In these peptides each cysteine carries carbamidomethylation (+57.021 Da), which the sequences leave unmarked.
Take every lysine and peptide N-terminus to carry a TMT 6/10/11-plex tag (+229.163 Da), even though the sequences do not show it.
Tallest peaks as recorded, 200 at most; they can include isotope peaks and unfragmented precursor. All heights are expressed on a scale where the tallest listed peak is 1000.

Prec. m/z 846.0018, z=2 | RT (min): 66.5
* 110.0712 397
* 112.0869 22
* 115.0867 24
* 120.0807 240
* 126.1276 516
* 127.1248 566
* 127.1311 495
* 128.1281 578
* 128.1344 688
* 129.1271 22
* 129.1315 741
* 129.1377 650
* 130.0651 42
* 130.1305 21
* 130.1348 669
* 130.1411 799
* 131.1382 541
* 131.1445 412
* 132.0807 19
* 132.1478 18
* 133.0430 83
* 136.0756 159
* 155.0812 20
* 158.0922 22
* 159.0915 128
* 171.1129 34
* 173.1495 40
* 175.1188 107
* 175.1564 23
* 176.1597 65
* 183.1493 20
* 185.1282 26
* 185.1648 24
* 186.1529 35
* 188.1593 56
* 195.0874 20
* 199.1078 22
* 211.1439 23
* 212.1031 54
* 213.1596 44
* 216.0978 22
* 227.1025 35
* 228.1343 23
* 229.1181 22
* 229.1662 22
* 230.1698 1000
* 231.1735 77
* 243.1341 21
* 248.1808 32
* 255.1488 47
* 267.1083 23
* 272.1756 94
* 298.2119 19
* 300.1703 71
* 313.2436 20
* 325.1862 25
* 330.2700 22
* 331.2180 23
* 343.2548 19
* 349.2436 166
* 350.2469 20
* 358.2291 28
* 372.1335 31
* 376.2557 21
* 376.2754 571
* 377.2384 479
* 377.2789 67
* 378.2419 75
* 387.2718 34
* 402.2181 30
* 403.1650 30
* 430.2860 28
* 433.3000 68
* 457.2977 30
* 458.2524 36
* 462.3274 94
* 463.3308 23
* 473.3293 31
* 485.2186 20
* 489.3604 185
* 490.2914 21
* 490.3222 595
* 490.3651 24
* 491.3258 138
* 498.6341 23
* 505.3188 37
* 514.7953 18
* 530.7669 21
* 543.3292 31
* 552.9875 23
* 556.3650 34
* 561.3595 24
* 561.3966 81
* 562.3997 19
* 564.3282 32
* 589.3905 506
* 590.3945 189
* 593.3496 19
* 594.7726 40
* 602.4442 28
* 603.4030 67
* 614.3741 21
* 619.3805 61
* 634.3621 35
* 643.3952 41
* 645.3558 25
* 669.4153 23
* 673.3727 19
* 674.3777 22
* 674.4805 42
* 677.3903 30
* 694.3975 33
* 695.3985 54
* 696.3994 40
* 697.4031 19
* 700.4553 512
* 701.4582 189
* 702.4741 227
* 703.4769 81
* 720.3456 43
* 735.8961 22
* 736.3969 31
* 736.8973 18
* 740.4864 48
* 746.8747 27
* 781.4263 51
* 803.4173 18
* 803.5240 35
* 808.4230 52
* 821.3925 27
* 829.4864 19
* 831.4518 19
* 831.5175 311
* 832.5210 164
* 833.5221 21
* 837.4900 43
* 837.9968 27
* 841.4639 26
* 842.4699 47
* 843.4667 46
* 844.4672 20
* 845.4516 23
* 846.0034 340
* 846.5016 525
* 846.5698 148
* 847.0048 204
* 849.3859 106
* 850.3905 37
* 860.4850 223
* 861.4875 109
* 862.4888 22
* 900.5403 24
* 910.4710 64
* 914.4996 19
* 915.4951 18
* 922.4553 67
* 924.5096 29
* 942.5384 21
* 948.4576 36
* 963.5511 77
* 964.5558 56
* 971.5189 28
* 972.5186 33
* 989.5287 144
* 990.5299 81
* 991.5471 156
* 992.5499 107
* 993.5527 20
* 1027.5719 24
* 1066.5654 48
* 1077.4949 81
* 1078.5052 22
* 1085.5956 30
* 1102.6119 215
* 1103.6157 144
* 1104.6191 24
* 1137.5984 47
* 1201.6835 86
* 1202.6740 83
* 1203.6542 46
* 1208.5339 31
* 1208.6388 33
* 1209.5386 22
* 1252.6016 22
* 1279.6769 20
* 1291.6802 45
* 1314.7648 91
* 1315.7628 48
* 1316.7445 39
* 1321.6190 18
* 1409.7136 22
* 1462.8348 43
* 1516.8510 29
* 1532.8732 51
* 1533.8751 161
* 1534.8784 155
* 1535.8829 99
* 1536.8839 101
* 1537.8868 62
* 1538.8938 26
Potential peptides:
1) FLVLECPNLK (0.99)
Chemical formula: C73[13C]8H133N15[15N]2O19S; Matched intensity: 75%; Backbone bonds with an ion: 9 of 9; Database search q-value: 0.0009; Source protein: Oligosaccharyltransferase complex subunit OSTC (Ostc, Q78XF5); Residues: 9-18; Precursor neutral mass: 1689.989 Da; Specificity: one end was not made by the enzyme; Stretches of unproven order: none
Labelled peaks:
- cleaved tag, 230.17
- tag reporter, 130.14
- tag reporter, 129.13
- tag reporter, 128.13
- tag reporter, 130.13
- tag reporter, 129.14
- b2, 490.32
- tag reporter, 128.13
- y1, 376.28
- tag reporter, 127.12
- tag reporter, 131.14
- precursor²⁺ isotope, 846.50
- tag reporter, 126.13
- y4, 700.46
- b3, 589.39
- tag reporter, 127.13
- b1, 377.24
- tag reporter, 131.14
- precursor²⁺, 846.00
- b5, 831.52
- F immonium, 120.08
- b4, 702.47
- y5, 860.49
- y7, 1102.61
- precursor²⁺ 2nd isotope, 847.00
- b3 isotope, 590.39
- y4 isotope, 701.46
- y2, 489.36
- a1, 349.24
- b5 isotope, 832.52
- b6, 991.55
- y7 isotope, 1103.62
- y6, 989.53
- b2 isotope, 491.33
- y5 isotope, 861.49
- b6 isotope, 992.55
- a2, 462.33
- y9, 1314.76
- y8, 1201.68
- C(cam) immonium, 133.04
- a3, 561.40
- y6 isotope, 990.53
- b4 isotope, 703.48
- cleaved tag isotope, 231.17
- a6, 963.55
- b1 isotope, 378.24
- y1 isotope, 377.28
- y3, 603.40
- a6 isotope, 964.56
- internal PN, 212.10
- y9 isotope, 1315.76
- internal LV, 213.16
- precursor-NH3²⁺, 837.49
- a4, 674.48
- a5, 803.52
- y6-H2O isotope, 972.52
- internal CPN, 372.13
- internal LEC, 403.17
- y7-NH3, 1085.60
- y6-H2O, 971.52
- precursor-NH3²⁺ isotope, 838.00
- internal PNL, 325.19
- internal LV-CO, 185.16
- y2 isotope, 490.37
- y7 2nd isotope, 1104.62
- internal NL, 228.13
- a2 isotope, 463.33
- y5 2nd isotope, 862.49
- tag reporter, 129.13
- b5 2nd isotope, 833.52
- internal LE, 243.13
- tag reporter, 130.13
- internal CPNL, 485.22
- a1 isotope, 350.25
- b6 2nd isotope, 993.55
- a3 isotope, 562.40
- tag reporter isotope, 132.15

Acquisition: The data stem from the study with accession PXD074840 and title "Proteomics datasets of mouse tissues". Species of origin: Mus musculus. Sample conditions: strain: C57BL/6N; sex: male and female mixed in TMT set. Digestion protease: trypsin. Fragmentation was carried out by HCD, with Orbitrap Exploris 240 as the instrument.